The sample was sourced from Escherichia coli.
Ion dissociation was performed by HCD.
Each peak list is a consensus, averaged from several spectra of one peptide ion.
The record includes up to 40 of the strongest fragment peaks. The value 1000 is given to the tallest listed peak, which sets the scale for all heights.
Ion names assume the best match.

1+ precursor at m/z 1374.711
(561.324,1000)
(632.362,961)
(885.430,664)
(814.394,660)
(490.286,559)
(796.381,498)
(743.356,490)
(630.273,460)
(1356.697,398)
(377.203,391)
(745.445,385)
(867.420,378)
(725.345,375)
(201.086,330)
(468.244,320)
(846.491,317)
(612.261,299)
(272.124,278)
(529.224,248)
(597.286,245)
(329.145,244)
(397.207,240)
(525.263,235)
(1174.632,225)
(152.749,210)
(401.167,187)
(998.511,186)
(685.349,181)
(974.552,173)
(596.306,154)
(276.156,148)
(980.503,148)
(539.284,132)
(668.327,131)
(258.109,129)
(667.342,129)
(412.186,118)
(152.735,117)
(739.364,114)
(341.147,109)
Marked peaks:
y2 276.156
y3 377.203
y4 490.286
y5 561.324
y6 632.362
y7 745.445
y8 846.491
y9 974.552
y11 1174.632
b2 201.086
b3 272.124
b4 401.167
b5 529.224
b6 630.273
b7 743.356
b8 814.394
b9 885.430
b10 998.511
b6-H2O 612.261
b7-H2O 725.345
b8-H2O 796.381
b9-H2O 867.420
b10-H2O 980.503
precursor-H2O 1356.697
int. EQ 258.109
int. AEQ 329.145
Peptide call: AEAEQTLAALTEK
Conf.: 99%
Explained intensity: 81% | Taxon: Escherichia coli | Order taken from the database: A1-E2, E12-K13